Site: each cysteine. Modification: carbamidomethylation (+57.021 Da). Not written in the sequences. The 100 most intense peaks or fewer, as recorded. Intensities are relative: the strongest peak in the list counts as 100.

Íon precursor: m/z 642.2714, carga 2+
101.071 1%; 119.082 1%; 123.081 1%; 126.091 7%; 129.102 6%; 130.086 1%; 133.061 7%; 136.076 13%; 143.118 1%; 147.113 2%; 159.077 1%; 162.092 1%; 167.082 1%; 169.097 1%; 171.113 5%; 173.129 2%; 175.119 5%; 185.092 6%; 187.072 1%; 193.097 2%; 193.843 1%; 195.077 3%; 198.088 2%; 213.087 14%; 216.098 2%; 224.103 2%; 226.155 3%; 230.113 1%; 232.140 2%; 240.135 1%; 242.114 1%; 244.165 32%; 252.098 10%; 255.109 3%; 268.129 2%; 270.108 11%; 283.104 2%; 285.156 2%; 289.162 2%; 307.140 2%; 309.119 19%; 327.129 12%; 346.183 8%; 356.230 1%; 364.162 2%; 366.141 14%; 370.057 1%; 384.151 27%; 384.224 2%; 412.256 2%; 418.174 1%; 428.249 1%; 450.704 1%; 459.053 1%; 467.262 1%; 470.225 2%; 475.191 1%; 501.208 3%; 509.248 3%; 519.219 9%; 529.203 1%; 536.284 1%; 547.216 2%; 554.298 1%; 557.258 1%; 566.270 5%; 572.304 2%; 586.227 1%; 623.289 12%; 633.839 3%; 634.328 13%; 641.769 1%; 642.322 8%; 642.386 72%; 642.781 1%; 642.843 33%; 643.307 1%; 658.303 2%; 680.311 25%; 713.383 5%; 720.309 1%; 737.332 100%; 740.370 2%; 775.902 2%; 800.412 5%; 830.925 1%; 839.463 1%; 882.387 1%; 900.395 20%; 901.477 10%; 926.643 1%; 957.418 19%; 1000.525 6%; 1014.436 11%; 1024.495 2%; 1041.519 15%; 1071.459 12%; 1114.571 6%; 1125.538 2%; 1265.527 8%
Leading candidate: (+26)-EGGGGYGGGGYGGGR
Est. probability: 65%
Observed mass: 1282.528 Da
Peak identities: imm Y = 136.076; y1 = 175.119; a2 = 185.092; b2-H2O = 195.077; b2 = 213.087; y2 = 232.140; a3 = 242.114; b3-H2O = 252.098; b3 = 270.108; y3 = 289.162; b4-H2O = 309.119; b4 = 327.129; y4 = 346.183; b5-H2O = 366.141; b5 = 384.151; y10²⁺ = 450.704; y5 = 509.248; a6 = 519.219; b6-H2O = 529.203; b6 = 547.216; y6 = 566.270; b7-H2O = 586.227; y7 = 623.289; y8 = 680.311; y9-NH3 = 720.309; y9 = 737.332; y10 = 900.395; y11 = 957.418; y12 = 1014.436; y13 = 1071.459

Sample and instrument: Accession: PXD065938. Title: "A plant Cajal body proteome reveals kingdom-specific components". The analysed material came from Nicotiana benthamiana. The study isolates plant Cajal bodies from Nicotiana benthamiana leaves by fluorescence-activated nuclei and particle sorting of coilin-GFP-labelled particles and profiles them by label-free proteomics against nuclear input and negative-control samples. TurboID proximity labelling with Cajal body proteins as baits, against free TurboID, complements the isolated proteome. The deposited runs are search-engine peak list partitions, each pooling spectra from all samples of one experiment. Formaldehyde-fixed leaves; FANS then FAPS of CoilinA-GFP particles, ultracentrifugation; or TurboID biotin labelling with streptavidin enrichment. SDS-PAGE in-gel digestion, C18 StageTips; nanoLC-MS/MS on Exploris 480 (top20 HCD) or Q Exactive HF (top7). Sample conditions: material: leaf nuclear fractions and isolated Cajal bodies; extract: fluorescence-activated sorted nuclei and particles, crosslink reversed; method: label-free, Orbitrap Exploris 480, top20 HCD; pooled peak list. Digestion protease: trypsin. Fragments with a clear isotope pattern were recalculated as singly charged ions.